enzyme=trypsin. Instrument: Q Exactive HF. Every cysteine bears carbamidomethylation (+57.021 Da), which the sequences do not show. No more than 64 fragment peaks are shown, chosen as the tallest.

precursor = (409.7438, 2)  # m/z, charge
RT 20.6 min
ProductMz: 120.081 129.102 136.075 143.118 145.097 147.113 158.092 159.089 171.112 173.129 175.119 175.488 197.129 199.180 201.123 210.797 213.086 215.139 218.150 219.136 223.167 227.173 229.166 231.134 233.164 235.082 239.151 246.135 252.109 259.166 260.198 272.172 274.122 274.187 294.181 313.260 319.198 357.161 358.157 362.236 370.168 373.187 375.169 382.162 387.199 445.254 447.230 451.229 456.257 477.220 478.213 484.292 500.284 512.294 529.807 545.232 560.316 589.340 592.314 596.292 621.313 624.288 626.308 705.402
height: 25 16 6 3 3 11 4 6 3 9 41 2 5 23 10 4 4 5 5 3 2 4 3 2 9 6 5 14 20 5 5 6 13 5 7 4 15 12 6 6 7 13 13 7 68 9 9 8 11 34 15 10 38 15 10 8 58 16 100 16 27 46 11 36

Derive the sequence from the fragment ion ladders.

The precursor sits at m/z 409.7438 with charge 2+, so the neutral mass is 817.473 Da.

For the y series, read from the C-terminus and start from water plus a proton (19.018):
y1 147.113: +128.095 = K
y2 218.150: +71.037 = A
y3 319.198: +101.048 = T
y5 592.314: +273.116 = perhaps C(+57.02) + L/I, or S + W (order unknown)
y6 705.402: +113.088 = L/I
Remaining mass between the last y ion and MH+: 113.08 = L/I

b ladder as read from the N-terminus, with a proton (1.007) as the base:
b2 227.173: +226.166 = a gap consistent with L/I + L/I
b3 387.199: +160.026 = C(+57.02)
b4 500.284: +113.085 = L/I
Delta mass, final b ion to full peptide (MH+ minus water): 300.19 = residues not identified by this step

The matching peptide is LLCLTAK; 817.473 Da is its calculated mass. These steps cannot tell L from I.

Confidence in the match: 95%
What each peak is: 129.102 -> y1-H2O; 147.113 -> y1; 199.180 -> a2; 201.123 -> y2-NH3; 218.150 -> y2; 227.173 -> b2; 319.198 -> y3; 357.161 -> internal CLT-H2O; 375.169 -> internal CLT; 387.199 -> b3; 500.284 -> b4; 592.314 -> y5; 705.402 -> y6